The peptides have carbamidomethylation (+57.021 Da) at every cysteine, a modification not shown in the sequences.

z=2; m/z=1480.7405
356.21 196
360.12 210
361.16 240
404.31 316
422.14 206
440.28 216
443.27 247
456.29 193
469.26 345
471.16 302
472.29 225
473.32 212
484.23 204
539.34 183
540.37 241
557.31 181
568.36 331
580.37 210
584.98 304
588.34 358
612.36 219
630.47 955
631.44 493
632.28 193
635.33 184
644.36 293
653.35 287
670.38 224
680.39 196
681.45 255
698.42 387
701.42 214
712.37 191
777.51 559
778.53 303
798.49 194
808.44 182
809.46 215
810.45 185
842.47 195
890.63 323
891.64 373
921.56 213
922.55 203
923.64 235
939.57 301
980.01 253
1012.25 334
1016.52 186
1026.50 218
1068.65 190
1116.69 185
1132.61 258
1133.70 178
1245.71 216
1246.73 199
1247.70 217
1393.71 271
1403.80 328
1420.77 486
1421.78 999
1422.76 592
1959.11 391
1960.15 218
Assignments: 404.31 (y4); 630.47 (y6 +PE); 777.51 (y7 +F); 890.63 (y8 +L); 1116.69 (y10 +LI); 1245.71 (y22 2+); 471.16 (b6); 698.42 (b8 +NI); 939.57 (b10 +QL); 1133.70 (b12 +PP); 1247.70 (b13 +N); 612.36 (y6-H2O); 568.36 (b7-NH3); 680.39 (b8-H2O); 681.45 (b8-NH3); 808.44 (b9-H2O); 809.46 (b9-NH3); 921.56 (b10-H2O); 1393.71 (b14-NH3); 443.27 (a6); 557.31 (a7); 670.38 (a8); 798.49 (a9); 631.44 (y6 isotope); 778.53 (y7 isotope)
Proposed peptide: AGGEGVNIQLPPNYGDM(ox)DLILFPEGSLK
Confidence: highly likely, 90%
Molecular formula: C132H206N32O43S; Share of listed intensity explained: 41%; Protein's organism: Toxoplasma gondii; Precursor neutral mass: 2959.466 Da; Residues the ladder does not order: A1-V6, N7-I8, Q9-L10, Y14-D18, P23-E24, G25-K28

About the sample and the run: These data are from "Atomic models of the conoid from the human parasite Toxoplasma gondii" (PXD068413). The biological material was derived from Toxoplasma gondii. Proteolysis: trypsin. The instrument used was Orbitrap Eclipse. Fragment masses are of low resolution, good to about 0.5 m/z.